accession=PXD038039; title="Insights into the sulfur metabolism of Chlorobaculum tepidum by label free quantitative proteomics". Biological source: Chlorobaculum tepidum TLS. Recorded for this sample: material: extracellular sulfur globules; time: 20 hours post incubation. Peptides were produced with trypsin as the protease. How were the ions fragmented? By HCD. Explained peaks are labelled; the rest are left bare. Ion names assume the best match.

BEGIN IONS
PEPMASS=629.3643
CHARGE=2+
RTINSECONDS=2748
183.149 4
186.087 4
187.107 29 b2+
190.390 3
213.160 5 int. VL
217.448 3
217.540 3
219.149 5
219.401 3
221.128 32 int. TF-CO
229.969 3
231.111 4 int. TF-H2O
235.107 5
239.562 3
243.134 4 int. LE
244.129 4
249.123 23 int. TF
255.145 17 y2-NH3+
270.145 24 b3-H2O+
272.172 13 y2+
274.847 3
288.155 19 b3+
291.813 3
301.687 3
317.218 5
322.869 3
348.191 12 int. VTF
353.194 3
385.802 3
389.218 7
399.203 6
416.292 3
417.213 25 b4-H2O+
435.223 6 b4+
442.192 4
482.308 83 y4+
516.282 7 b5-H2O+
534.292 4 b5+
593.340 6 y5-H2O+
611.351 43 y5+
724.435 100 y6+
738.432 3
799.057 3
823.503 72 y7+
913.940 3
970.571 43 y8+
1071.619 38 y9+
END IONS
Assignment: SVTFVLEPLPR
ID confidence: near certain
Calculated monoisotopic mass: 1256.7129 Da | Bonds covered: 7 of 10 | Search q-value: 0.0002 | Protein's organism: Chlorobaculum tepidum | Measured neutral mass: 1256.714 Da | Order not shown by the fragments: S1-V2, P8-L9, P10-R11